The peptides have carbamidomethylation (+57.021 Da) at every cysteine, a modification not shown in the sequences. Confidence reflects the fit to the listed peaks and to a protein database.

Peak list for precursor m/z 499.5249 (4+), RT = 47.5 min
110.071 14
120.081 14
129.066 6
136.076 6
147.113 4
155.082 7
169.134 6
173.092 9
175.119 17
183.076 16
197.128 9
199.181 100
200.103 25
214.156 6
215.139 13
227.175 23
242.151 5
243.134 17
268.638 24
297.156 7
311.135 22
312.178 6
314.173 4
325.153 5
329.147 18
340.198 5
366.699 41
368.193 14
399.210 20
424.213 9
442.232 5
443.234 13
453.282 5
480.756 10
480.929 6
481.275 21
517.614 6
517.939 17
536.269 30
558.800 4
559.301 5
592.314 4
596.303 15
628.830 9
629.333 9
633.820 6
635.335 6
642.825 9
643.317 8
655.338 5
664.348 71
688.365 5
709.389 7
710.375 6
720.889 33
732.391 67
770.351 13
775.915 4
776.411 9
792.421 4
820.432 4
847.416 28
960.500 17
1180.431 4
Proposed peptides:
  LLEAQIAT(-h2o)GGVIDPVHSHR (0.85)
  other (0.15)
Formula: C88H143N27O26
Monoisotopic mass: 1994.0698 Da
Bonds covered: 14 of 18
Order not fixed by the main ion series: A4-Q5, T8-G9, G10-V11
Peak identities: [(110.071, "H immonium"), (155.082, "AT(-h2o) internal"), (169.134, "PV-CO internal"), (175.119, "y1+"), (197.128, "PV internal"), (199.181, "a2+"), (200.103, "AQ internal"), (214.156, "QI-CO internal"), (215.139, "LE-CO internal"), (227.175, "b2+"), (242.151, "QI internal"), (243.134, "LE internal"), (268.638, "y4++"), (297.156, "T(-h2o)GGV internal"), (311.135, "EAQ-H2O internal"), (312.178, "y2+"), (314.173, "LEA internal"), (329.147, "EAQ internal"), (366.699, "y6++"), (399.210, "y3+"), (424.213, "y7++"), (442.232, "LEAQ internal"), (443.234, "y13+++"), (480.756, "y8++"), (480.929, "y14+++"), (536.269, "y4+"), (558.800, "y10++"), (559.301, "y10++ iso1"), (628.830, "y12++"), (629.333, "y12++ iso1"), (635.335, "y5+"), (655.338, "y13-H2O++"), (664.348, "y13++"), (720.889, "y14++"), (732.391, "y6+"), (775.915, "y15-H2O++"), (776.411, "y15-NH3++"), (820.432, "y16++"), (847.416, "y7+"), (960.500, "y8+")]

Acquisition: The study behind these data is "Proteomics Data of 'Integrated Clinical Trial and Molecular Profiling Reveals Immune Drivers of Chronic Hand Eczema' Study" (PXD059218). The sample was taken from Homo sapiens. Experimental condition: material: skin. The protease used was trypsin. The instrument in this experiment was Orbitrap Exploris 480; ions were fragmented by HCD.